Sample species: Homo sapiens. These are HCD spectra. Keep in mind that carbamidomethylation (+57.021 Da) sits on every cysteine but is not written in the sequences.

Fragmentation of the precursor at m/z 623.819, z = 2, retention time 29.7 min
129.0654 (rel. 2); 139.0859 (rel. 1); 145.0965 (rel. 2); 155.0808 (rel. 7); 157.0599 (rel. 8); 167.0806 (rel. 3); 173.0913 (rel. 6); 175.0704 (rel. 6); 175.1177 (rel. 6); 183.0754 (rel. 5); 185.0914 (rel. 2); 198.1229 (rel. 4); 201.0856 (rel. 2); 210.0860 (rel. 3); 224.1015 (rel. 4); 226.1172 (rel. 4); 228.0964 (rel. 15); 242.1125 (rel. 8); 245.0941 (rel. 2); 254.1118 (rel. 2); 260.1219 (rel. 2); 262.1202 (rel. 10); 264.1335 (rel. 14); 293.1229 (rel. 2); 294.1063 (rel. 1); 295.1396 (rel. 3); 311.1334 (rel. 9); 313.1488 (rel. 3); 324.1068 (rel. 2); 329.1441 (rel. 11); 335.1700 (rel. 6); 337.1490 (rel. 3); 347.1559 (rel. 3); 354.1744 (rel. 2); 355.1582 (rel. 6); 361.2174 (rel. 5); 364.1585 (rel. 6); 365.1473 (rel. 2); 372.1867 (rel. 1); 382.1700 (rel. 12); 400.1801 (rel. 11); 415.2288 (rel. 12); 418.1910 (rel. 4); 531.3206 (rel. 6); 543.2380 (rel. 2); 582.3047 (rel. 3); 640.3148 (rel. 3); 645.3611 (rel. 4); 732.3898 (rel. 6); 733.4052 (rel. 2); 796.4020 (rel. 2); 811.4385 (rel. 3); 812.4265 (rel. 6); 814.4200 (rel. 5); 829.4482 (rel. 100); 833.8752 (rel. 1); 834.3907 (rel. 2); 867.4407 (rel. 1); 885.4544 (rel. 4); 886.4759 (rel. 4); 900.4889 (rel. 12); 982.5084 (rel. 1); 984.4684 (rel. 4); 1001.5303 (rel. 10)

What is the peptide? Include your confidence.
1. SSATAPSNGLSVR (confidence 99%)

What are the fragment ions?
mz,ion
175.12,y1
361.22,y3
531.32,y5
645.36,y6
732.39,y7
829.45,y8
415.23,y8++
900.49,y9
1001.53,y10
175.07,b2
347.16,b4
418.19,b5
811.44,y8-H2O
812.43,y8-NH3
157.06,b2-H2O
228.10,b3-H2O
329.14,b4-H2O
400.18,b5-H2O
145.10,int(AT-CO)
155.08,int(AT-H2O)
167.08,int(PS-H2O)
173.09,int(AT)
185.09,int(PS)
242.11,int(SAT-H2O)
260.12,int(SAT)
372.19,int(SNGL)